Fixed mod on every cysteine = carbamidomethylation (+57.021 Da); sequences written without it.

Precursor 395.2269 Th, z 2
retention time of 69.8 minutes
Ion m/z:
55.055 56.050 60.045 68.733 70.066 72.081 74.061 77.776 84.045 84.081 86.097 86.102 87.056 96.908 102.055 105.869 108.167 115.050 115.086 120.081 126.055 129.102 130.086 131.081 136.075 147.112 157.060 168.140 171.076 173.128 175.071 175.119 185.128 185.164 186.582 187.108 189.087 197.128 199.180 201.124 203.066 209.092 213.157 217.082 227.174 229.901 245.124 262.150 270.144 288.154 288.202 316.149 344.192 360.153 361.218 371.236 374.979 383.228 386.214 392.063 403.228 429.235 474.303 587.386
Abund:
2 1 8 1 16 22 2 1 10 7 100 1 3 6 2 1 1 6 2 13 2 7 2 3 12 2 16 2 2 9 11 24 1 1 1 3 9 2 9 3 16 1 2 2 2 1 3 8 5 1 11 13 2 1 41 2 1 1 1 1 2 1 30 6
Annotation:
175.12 → y1 +R
262.15 → y2 +S
361.22 → y3 +V
474.30 → y4 +I
587.39 → y5 +L
203.07 → b2 +SD
316.15 → b3 +L
429.24 → b4 +I
245.12 → y2-NH3
344.19 → y3-NH3
60.05 → a1
175.07 → a2
288.15 → a3
185.16 → int IV-CO
187.11 → int VS
199.18 → int LI-CO
213.16 → int IV
227.17 → int LI
72.08 → immonium V
86.10 → immonium L/I
ID: SDLIVSR (0.98)
Formula: C33H60N10O12
Precursor error: +0.0 ppm
Cleavages seen: 5 of 6
Precursor neutral mass: 788.439 Da
Order taken from the database: S1-D2

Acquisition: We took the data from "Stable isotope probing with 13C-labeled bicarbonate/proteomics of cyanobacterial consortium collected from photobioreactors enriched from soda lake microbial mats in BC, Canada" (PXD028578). The sample: organism: cyanobacterial consortium (Candidatus Phormidium alkaliphilum with heterotrophic bacteria); material: cell pellet; treatment: 13C-bicarbonate (2% 13C); setting: stirred photobioreactor, 16:8 h light:dark. Enzyme: trypsin. The mass spectrometer used was Q Exactive, with HCD as the fragmentation method.